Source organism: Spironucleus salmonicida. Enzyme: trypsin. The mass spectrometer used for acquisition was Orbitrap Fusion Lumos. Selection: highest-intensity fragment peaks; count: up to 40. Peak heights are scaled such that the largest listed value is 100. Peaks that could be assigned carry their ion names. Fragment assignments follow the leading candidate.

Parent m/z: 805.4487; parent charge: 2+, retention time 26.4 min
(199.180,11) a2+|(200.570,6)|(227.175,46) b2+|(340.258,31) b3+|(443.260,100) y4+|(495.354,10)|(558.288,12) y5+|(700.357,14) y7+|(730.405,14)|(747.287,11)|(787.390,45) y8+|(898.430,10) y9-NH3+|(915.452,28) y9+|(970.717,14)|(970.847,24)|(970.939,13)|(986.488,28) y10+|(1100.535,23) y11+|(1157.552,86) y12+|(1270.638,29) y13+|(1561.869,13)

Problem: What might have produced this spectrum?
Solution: LILLGNAQSAADPAQK (confidence 99%)

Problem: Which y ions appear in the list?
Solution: y4, y5, y7, y8, y9, y10, y11, y12 and y13.

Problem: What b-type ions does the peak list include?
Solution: b2 and b3.